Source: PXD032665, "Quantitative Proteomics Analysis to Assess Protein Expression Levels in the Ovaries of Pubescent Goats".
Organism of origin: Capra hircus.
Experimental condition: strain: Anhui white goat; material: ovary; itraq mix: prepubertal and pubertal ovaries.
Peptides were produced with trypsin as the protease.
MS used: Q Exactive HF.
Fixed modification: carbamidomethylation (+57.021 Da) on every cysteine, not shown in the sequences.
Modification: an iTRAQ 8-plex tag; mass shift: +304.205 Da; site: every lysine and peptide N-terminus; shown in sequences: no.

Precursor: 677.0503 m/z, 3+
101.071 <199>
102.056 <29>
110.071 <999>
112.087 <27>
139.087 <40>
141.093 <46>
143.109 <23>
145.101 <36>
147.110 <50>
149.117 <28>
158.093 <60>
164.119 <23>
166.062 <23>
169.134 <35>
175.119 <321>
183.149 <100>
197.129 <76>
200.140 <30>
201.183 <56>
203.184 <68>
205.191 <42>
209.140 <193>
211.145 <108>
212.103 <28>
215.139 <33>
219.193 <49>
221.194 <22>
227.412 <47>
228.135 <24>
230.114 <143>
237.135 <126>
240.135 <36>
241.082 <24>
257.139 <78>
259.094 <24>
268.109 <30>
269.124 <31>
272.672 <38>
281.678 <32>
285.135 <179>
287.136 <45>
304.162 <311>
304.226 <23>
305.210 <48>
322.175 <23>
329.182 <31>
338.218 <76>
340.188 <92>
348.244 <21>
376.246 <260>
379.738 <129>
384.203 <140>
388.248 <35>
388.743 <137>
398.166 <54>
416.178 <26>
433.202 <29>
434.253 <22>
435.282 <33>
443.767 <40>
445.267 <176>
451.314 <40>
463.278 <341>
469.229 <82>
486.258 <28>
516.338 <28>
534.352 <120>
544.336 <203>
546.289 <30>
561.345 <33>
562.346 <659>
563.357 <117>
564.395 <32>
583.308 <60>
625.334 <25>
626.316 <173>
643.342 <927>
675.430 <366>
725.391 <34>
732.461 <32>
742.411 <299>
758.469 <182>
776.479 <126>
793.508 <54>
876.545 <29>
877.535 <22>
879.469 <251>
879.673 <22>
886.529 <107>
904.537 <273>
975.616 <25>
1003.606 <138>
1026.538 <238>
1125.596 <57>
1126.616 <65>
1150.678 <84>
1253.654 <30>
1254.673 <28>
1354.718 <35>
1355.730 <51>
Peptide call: ASVITQVFHVPLEER
Est. probability: 99%
Not ruled out: none
Monoisotopic mass: 2028.1311 Da
Bond coverage: 14 of 14
What each peak is:
110.07,imm. H
643.34,y5
562.35,b3
675.43,b4
463.28,b2
175.12,y1
304.16,y2
742.41,y6
904.54,b6
376.25,b1
879.47,y7
1026.54,y8
544.34,b3-H2O
101.07,imm. Q
209.14,HV-CO internal
758.47,b5-H2O
285.14,FH internal
445.27,b2-H2O
626.32,y5-NH3
230.11,TQ internal
384.20,VFH internal
1003.61,b7
237.14,HV internal
776.48,b5
534.35,a3
211.15,PL internal
886.53,b6-H2O
183.15,PL-CO internal
340.19,PLE internal
1150.68,b8
469.23,PLEE internal
257.14,FH-CO internal
197.13,VP internal
158.09,y1-NH3
1125.60,y9
1355.73,y11 isotope
305.21,intact tag
287.14,y2-NH3
169.13,VP-CO internal
1354.72,y11
725.39,y6-NH3
215.14,IT internal
435.28,a2
329.18,TQV internal
546.29,y4
200.14,QV-CO internal
1253.65,y10
102.06,imm. E
876.55,a6
433.20,y3
212.10,TQ-H2O internal
112.09,imm. R-NH3
416.18,y3-NH3
625.33,y5-H2O
975.62,a7
259.09,EE internal
241.08,EE-H2O internal
228.14,QV internal
322.18,y5++